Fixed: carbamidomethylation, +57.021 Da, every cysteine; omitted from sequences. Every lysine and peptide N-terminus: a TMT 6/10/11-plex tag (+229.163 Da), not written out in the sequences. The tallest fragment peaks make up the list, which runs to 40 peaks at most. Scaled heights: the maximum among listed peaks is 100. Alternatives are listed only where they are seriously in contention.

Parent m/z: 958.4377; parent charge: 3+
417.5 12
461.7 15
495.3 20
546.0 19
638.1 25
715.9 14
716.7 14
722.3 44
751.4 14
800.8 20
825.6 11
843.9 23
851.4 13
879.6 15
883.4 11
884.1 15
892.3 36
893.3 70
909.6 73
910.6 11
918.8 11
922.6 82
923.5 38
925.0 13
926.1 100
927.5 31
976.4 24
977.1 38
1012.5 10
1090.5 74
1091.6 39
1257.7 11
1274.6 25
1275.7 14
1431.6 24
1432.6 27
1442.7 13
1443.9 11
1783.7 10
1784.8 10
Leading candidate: GHAPSTAAPAPSPAPMSSSVQS[+79.9663]DEER - 0.50; GHAPSTAAPAPSPAPMSSS[+79.9663]VQSDEER - 0.25; GHAPSTAAPAPSPAPMSS[+79.9663]SVQSDEER - 0.10; something unlisted - 0.15
Protein's organism: Mus musculus
Observed mass: 2872.291 Da
Peak labels (best match): precursor-H3PO4³⁺ at 926.1, b8 at 922.6, b10 at 1090.5, b14²⁺ at 722.3, b10 M+1 at 1091.6, b8 M+1 at 923.5, y16²⁺ at 892.3, y18-H3PO4²⁺ at 927.5, b12 at 1274.6, b12²⁺ at 638.1, y18²⁺ at 976.4, y12 at 1431.6, y15²⁺ at 843.9, y14²⁺ at 800.8, b3 at 495.3, b10²⁺ at 546.0, b8²⁺ at 461.7, b17²⁺ at 879.6, b12 M+1 at 1275.7, y14-H3PO4²⁺ at 751.4, b14 at 1442.7, b7 at 851.4, y17-H2O²⁺ at 918.8, b14 M+1 at 1443.9, y16-H2O²⁺ at 883.4, y16 at 1783.7, y16 M+1 at 1784.8

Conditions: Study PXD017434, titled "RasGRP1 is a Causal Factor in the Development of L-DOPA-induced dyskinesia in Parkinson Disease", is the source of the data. The sample under study is from Mus musculus. Experimental condition: material: striatum; treatment: L-DOPA; extract: phosphopeptide enrichment (Fe-NTA). The protein sample was treated with trypsin for digestion. Instrument: Orbitrap Fusion; fragmentation: CID. Fragment masses are of low resolution, good to about 0.5 m/z.